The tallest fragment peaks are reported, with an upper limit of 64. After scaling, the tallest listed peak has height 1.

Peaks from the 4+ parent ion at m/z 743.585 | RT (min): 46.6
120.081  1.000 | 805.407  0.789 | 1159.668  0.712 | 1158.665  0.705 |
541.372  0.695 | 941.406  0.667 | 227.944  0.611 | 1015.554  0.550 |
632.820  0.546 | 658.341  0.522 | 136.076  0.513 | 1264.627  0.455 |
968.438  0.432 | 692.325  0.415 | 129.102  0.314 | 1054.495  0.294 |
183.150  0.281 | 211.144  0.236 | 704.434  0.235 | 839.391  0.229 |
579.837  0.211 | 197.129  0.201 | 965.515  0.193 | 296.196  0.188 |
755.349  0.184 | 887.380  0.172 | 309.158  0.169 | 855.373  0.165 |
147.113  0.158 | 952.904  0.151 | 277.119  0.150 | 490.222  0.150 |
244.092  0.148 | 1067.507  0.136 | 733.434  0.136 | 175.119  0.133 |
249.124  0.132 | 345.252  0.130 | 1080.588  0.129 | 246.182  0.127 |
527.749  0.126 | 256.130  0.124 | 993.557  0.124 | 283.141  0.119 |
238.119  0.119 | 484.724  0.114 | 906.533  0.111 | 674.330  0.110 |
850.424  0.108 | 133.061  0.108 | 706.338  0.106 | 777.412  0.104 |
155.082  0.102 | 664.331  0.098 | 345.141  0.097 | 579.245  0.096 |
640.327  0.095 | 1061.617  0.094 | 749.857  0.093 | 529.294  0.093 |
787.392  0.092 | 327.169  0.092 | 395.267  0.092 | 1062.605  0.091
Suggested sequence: DGKDYIFEVMDC[Carbamidomethyl]SM[Oxidation]PLIGEHQAEDR
Estimated confidence: 0.90
Modified residues: carbamidomethylation on C12 and oxidation on M14
Theoretical neutral mass: 2970.2834 Da
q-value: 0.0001
Stretches of unproven order: D1-Y5, D11-C12, P15-L16, G18-E19, H20-Q21, A22-D24
Ion assignments:
imm(F)	120.081
imm(Y)	136.076
y1	175.119
b3-H2O	283.141
b8(2+)	484.724
y4	490.222
y9(2+)	527.749
b5	579.245
y11(2+)	632.820
a6	664.331
b6	692.325
y12(2+)	706.338
y13(2+)	749.857
y6	755.349
b7	839.391
y15(2+)	887.380
y8	941.406
y16(2+)	952.904
b8	968.438
y9	1054.495
b9	1067.507
y11	1264.627
Probable co-eluting peptide: GPTAPGASIGLGLAFR [z=2] - b2 155.082, b3 256.130, b4 327.169, y7 733.434, y11 1061.617, y12 1158.665

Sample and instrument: The study's record names Mus musculus and Heterocephalus glaber. Sample conditions: extract: in-gel tryptic digest. Peptides were generated by digestion with trypsin. Instrument: Orbitrap Exploris 480, HCD.